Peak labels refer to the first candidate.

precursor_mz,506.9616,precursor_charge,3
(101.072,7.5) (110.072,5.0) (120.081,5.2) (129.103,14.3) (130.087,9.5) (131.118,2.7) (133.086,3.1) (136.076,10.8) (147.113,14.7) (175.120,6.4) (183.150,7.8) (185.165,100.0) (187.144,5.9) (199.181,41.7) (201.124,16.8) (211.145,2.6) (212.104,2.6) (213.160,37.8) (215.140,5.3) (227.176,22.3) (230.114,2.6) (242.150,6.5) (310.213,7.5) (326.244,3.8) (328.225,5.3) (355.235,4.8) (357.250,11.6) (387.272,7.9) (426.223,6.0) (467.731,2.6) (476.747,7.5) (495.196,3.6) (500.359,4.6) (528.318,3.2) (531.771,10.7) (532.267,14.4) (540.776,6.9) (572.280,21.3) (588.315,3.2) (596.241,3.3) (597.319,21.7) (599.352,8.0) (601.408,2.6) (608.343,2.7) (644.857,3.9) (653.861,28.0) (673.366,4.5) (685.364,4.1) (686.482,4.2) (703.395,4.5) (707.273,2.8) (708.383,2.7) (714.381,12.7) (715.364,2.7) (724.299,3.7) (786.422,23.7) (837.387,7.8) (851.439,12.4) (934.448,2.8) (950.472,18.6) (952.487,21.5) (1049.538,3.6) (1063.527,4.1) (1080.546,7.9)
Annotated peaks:
| m/z | ion |
|---|---|
| 101.072 | imm. Q |
| 110.072 | imm. H |
| 129.103 | y1-H2O |
| 130.087 | y1-NH3 |
| 147.113 | y1 |
| 183.150 | internal PI-CO |
| 185.165 | a2 |
| 199.181 | internal IL-CO |
| 211.145 | internal PI |
| 212.104 | internal NP |
| 213.160 | b2 |
| 227.176 | internal IL |
| 230.114 | internal QT |
| 242.150 | internal LQ |
| 326.244 | b3 |
| 355.235 | internal ILQ |
| 357.250 | y3 |
| 426.223 | y8++ |
| 476.747 | y9++ |
| 528.318 | y5 |
| 531.771 | y10-H2O++ |
| 532.267 | y10-NH3++ |
| 540.776 | y10++ |
| 588.315 | y11-H2O++ |
| 597.319 | y11++ |
| 599.352 | y6 |
| 644.857 | y12-H2O++ |
| 653.861 | y12++ |
| 703.395 | y13++ |
| 714.381 | y7 |
| 851.439 | y8 |
| 952.487 | y9 |
| 1063.527 | y10-NH3 |
| 1080.546 | y10 |
Candidate: LVILQTHDAGNPIK
Match confidence: confident
Also possible: none found
PTMs: none; Elemental formula: C68H115N19O20; Precursor mass error: +4.2 ppm; Explained intensity: 70%; Backbone bonds with an ion: 11 of 13; Protein: Superoxide dismutase [Fe] (SODB, Q8IAY6); Location: 134-147; Protein's organism: Plasmodium falciparum

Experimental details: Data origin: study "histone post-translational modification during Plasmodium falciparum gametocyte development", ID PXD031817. The sample analysed here came from Plasmodium falciparum 3D7. Sample details: strain: 3D7; material: gametocytes; extract: acid-extracted histones, in-gel digest. Protein cleavage by trypsin. Spectra were acquired on Q Exactive Plus.